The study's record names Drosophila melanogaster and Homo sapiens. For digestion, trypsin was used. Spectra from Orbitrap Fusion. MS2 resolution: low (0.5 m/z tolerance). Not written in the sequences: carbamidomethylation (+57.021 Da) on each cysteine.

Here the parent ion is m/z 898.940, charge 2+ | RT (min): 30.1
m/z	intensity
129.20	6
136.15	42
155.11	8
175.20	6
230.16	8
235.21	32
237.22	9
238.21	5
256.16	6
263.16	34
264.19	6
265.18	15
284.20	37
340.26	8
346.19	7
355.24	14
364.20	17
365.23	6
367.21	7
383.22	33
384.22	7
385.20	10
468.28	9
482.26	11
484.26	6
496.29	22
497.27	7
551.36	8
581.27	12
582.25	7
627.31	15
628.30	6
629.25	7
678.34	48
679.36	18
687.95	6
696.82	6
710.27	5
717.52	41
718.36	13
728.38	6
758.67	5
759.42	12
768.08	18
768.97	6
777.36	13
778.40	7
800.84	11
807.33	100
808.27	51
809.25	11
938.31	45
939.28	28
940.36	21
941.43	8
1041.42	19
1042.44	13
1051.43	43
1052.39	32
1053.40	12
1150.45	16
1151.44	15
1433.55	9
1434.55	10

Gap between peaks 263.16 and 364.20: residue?
Between the peaks lies a gap of 101.04, matching threonine (T), for which the residue mass is 101.05.

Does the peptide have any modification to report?
Negative.

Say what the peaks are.
  175.20 y1 +R
  581.27 y5
  710.27 y6 +E
  807.33 y7 +P
  938.31 y8 +M
  1051.43 y9 +L
  1150.45 y10 +V
  1433.55 y13 +PGE
  717.52 y13++
  768.08 y14++ +T
  263.16 b2 +VY
  364.20 b3 +T
  346.19 b3-H2O
  629.25 b6-H2O
  728.38 b7-H2O
  235.21 a2
  136.15 imm Y
  808.27 y7 isotope
  939.28 y8 isotope
  1052.39 y9 isotope
  1434.55 y13 isotope

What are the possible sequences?
VYTPGEVLMPEAGFMR, 99%

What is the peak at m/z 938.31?
The annotation at m/z 938.31 is y8, which stands for the last 8 residues (MPEAGFMR), charge 1+.